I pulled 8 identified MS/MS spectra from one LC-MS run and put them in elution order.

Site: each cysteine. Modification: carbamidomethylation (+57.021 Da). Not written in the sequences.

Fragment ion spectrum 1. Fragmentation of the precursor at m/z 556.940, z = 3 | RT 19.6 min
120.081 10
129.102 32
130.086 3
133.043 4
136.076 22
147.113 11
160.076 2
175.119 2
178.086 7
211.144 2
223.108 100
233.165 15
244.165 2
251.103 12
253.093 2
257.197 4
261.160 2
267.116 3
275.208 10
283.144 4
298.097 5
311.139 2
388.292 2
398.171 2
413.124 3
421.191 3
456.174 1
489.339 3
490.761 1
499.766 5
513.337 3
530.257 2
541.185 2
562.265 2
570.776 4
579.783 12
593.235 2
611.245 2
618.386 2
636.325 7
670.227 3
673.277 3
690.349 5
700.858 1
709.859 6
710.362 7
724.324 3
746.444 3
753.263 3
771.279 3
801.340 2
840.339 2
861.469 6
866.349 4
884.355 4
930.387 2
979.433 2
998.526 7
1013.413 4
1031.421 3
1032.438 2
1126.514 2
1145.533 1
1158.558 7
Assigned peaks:
147.11 y1
275.21 y2
388.29 y3
489.34 y4
618.39 y5
746.44 y6
861.47 y7
998.53 y8
499.77 y8^2
1158.56 y9
579.78 y9^2
636.33 y10^2
709.86 y11^2
251.10 b2
398.17 b3
129.10 y1-H2O
130.09 y1-NH3
257.20 y2-H2O
490.76 y8-H2O^2
570.78 y9-H2O^2
700.86 y11-H2O^2
223.11 a2
233.17 int(FI-CO)
253.09 int(HD)
261.16 int(FI)
283.14 int(YF-CO)
298.10 int(CH)
311.14 int(YF)
413.12 int(CHD)
421.19 int(FIC)
541.19 int(CHDQ)
120.08 Imm-F
133.04 Imm-C(cam)
136.08 Imm-Y
710.36 y11^2 isotope
What it could be:
  SYFICHDQETIKK | 99%
Calculated mass: 1667.7977 Da; Matched intensity: 80%; Species: Homo sapiens; Precursor neutral mass: 1667.798 Da; Residues the ladder does not order: S1-Y2

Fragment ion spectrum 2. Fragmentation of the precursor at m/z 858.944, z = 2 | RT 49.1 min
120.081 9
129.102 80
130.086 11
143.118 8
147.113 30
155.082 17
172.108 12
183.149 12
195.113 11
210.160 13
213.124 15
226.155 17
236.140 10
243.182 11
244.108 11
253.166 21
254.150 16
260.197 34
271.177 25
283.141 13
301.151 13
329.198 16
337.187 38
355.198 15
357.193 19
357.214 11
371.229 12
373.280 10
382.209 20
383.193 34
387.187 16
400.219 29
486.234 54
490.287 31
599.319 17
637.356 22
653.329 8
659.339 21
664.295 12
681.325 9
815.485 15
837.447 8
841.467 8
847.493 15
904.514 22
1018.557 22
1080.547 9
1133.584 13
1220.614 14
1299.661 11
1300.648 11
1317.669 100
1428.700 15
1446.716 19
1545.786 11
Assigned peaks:
147.11 y1
260.20 y2
490.29 y4
637.36 y5
847.49 y7
904.51 y8
1018.56 y9
1133.58 y10
1220.61 y11
1317.67 y12
659.34 y12^2
1446.72 y13
1545.79 y14
172.11 b1
271.18 b2
400.22 b3
129.10 y1-H2O
130.09 y1-NH3
371.23 y3-H2O
1299.66 y12-H2O
1300.65 y12-NH3
1428.70 y13-H2O
253.17 b2-H2O
254.15 b2-NH3
382.21 b3-H2O
383.19 b3-NH3
681.33 b6-H2O
243.18 a2
155.08 int(GP)
120.08 Imm-F
What it could be:
  (+43.01)-KVEPSDNGPLFTELK | 99%
Calculated mass: 1715.8730 Da; Matched intensity: 65%; Species: Homo sapiens; Precursor neutral mass: 1715.873 Da; Residues the ladder does not order: P9-L10, T12-E13

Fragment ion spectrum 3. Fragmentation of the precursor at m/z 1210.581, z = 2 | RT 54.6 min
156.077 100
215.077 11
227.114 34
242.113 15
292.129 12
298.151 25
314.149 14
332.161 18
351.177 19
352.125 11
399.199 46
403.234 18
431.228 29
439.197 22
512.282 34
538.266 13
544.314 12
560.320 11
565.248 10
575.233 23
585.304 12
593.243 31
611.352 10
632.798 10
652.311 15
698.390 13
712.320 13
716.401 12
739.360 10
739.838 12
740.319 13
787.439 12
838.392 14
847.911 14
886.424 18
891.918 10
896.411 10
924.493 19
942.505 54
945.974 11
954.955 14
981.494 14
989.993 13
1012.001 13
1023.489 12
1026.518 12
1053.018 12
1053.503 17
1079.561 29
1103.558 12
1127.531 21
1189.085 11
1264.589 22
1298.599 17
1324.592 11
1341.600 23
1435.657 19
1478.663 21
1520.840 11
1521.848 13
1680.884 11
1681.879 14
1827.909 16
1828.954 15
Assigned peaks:
156.08 y1
227.11 y2
298.15 y3
399.20 y4
512.28 y5
611.35 y6
942.51 y9
1079.56 y10
1520.84 y15
1680.88 y16
1827.91 y17
1026.52 y19^2
1103.56 y21^2
215.08 b2
593.24 b6
740.32 b7
1341.60 b13
1478.66 b14
739.84 b14^2
954.96 b18^2
924.49 y9-H2O
352.13 b4-NH3
575.23 b6-H2O
1324.59 b13-NH3
896.41 b17-H2O^2
1053.02 b20-H2O^2
1053.50 b20-NH3^2
565.25 a6
712.32 a7
242.11 int(PGS)
314.15 int(PSF-H2O)
332.16 int(PSF)
431.23 int(PSFV)
544.31 int(PSFVL)
1521.85 y15 isotope
1681.88 y16 isotope
What it could be:
  (+43.01)-GNPGSHFCGGTLIHPSFVLTAAH | 99%
Calculated mass: 2419.1491 Da; Matched intensity: 65%; Species: Homo sapiens; Precursor neutral mass: 2419.147 Da; Residues the ladder does not order: G1-N2, P3-G4, S5-H6, G9-I13, P15-F17

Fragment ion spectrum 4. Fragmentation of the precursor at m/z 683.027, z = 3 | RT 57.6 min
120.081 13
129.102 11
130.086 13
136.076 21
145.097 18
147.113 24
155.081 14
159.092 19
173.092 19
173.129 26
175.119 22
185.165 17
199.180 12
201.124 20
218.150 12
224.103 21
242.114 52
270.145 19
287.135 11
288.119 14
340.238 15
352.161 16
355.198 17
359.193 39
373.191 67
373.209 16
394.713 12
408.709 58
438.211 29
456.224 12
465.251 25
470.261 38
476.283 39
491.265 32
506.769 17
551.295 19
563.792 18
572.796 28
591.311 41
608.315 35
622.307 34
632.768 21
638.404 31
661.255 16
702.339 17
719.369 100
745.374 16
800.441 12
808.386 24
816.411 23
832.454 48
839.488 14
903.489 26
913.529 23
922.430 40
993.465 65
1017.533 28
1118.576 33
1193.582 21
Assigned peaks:
175.12 y1
476.28 y4
591.31 y5
719.37 y6
832.45 y7
903.49 y8
1017.53 y9
1118.58 y10
438.21 b4
551.30 b5
608.32 b6
745.37 b7
373.19 b7^2
816.41 b8
408.71 b8^2
465.25 b9^2
572.80 b11^2
702.34 y6-NH3
506.77 b10-H2O^2
563.79 b11-H2O^2
173.13 int(SL-CO)
201.12 int(SL)
287.14 int(TNA)
What it could be:
  (+43.01)-GSLHLGHALTNAIQDSLTR | 99%
Calculated mass: 2046.0607 Da; Matched intensity: 48%; Species: Homo sapiens; Precursor neutral mass: 2046.059 Da; Residues the ladder does not order: G1-H4, S16-T18

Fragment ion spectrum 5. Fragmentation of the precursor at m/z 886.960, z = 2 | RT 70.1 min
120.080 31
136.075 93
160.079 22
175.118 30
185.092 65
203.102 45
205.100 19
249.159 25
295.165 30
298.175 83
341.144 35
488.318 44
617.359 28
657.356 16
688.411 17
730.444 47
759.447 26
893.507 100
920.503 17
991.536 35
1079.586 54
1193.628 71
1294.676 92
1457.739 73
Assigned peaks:
175.12 y1
488.32 y4
617.36 y5
730.44 y6
893.51 y7
1079.59 y8
1193.63 y9
1294.68 y10
1457.74 y11
203.10 b2
185.09 b2-H2O
298.18 b3-H2O
136.08 Imm-Y
What it could be:
  TTLYTNWYLESLLR | 90%
Calculated mass: 1771.9145 Da; Matched intensity: 75%; Species: Homo sapiens; Precursor neutral mass: 1771.905 Da; Residues the ladder does not order: S11-L13

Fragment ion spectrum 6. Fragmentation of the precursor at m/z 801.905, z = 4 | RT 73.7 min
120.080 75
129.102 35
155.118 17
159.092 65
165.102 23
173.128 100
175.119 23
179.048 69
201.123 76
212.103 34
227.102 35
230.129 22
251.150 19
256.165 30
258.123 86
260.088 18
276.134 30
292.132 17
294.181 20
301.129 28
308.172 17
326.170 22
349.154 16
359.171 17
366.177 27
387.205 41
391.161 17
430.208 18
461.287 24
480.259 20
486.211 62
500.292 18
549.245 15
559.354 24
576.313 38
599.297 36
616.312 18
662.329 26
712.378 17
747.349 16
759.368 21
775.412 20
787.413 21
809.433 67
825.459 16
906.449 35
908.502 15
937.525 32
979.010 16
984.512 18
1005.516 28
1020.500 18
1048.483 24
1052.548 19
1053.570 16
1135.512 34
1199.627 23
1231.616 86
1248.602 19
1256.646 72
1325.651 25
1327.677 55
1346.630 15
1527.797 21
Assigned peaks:
179.05 y1
292.13 y2
349.15 y3
486.21 y4
599.30 y5
712.38 y6
809.43 y7
937.53 y8
1052.55 y9
1199.63 y10
1256.65 y11
1327.68 y12
1527.80 y14
979.01 y18^2
201.12 b2
1020.50 b9
1248.60 b11
173.13 a2
212.10 int(NP)
251.15 int(LH)
260.09 int(SGD)
276.13 int(AGF)
301.13 int(WN)
308.17 int(LHG)
326.17 int(IDP)
359.17 int(PNF)
366.18 int(HID)
391.16 int(AGFD)
430.21 int(PNFA)
461.29 int(PLHI)
576.31 int(PLHID)
120.08 Imm-F
159.09 Imm-W
What it could be:
  LSGDWNPLHIDPNFASLAGFDKPILHGLC | 99%
Calculated mass: 3203.5862 Da; Matched intensity: 58%; Species: Homo sapiens; Precursor neutral mass: 3203.591 Da; Residues the ladder does not order: L1-S2, G3-H9, I10-D11, P12-A15, S16-L17

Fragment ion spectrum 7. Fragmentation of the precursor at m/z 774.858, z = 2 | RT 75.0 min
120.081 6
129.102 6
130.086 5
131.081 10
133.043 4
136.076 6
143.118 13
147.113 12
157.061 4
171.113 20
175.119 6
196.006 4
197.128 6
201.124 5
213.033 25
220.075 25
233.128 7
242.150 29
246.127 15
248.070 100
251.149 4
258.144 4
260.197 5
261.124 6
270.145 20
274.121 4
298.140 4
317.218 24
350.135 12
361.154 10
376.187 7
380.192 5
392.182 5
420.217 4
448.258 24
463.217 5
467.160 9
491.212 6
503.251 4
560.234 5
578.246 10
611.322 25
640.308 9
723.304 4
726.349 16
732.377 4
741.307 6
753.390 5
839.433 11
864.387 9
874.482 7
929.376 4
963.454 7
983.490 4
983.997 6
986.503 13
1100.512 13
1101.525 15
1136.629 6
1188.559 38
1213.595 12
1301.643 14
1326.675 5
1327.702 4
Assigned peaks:
147.11 y1
260.20 y2
317.22 y3
448.26 y4
611.32 y5
726.35 y6
839.43 y7
420.22 y7^2
986.50 y8
1101.53 y9
1188.56 y10
1301.64 y11
248.07 b2
361.15 b3
129.10 y1-H2O
130.09 y1-NH3
220.08 a2
143.12 int(GI-CO)
171.11 int(GI)
201.12 int(IS)
246.13 int(CI-CO)
274.12 int(CI)
350.14 int(SDF)
376.19 int(DFL)
392.18 int(LDY)
463.22 int(ISDF)
467.16 int(DYMG)
491.21 int(DFLD)
120.08 Imm-F
133.04 Imm-C(cam)
136.08 Imm-Y
What it could be:
  SCISDFLDYMGIK | 99%
Calculated mass: 1547.7000 Da; Matched intensity: 64%; Species: Homo sapiens; Precursor neutral mass: 1547.701 Da; Residues the ladder does not order: S1-C2

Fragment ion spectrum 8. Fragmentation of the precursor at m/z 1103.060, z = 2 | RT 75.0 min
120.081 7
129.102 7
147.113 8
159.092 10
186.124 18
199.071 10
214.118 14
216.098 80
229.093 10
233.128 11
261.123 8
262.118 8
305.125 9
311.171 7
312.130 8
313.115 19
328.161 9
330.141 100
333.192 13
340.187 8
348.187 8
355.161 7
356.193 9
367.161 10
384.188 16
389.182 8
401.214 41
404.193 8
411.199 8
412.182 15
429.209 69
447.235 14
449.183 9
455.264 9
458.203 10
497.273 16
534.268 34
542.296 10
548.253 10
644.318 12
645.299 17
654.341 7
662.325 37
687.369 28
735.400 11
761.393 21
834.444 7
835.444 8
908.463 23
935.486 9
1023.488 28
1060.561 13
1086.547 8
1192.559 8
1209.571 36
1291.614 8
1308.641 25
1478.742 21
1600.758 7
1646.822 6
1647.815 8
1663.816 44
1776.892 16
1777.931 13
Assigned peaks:
147.11 y1
333.19 y2
447.24 y3
534.27 y4
662.33 y5
761.39 y6
908.46 y7
1023.49 y8
1209.57 y9
1308.64 y10
1478.74 y12
1663.82 y14
1776.89 y15
216.10 b2
330.14 b3
429.21 b4
542.30 b5
129.10 y1-H2O
644.32 y5-H2O
645.30 y5-NH3
1291.61 y10-NH3
199.07 b2-NH3
312.13 b3-H2O
313.12 b3-NH3
411.20 b4-H2O
412.18 b4-NH3
401.21 a4
186.12 int(NV-CO)
214.12 int(NV)
229.09 int(NN)
328.16 int(NNV)
356.19 int(IGQG)
449.18 int(WDF)
548.25 int(VWDF)
120.08 Imm-F
159.09 Imm-W
What it could be:
  TNNVIGQGLVWDFVQSNWK | 99%
Calculated mass: 2204.1015 Da; Matched intensity: 75%; Species: Homo sapiens; Precursor neutral mass: 2204.105 Da; Residues the ladder does not order: T1-N2, G6-Q7, G8-L9

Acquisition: Sampled organism(s): Homo sapiens. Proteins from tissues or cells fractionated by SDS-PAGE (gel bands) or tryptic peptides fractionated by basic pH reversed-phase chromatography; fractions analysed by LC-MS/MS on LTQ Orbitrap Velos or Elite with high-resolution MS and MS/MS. Sample details: clinical group: histologically normal; time: adult; material: monocytes; extract: basic reversed-phase peptide fractionation; method: basic reversed-phase fractionation, LTQ Orbitrap Elite; fraction: 05. Spectra were acquired by HCD fragmentation.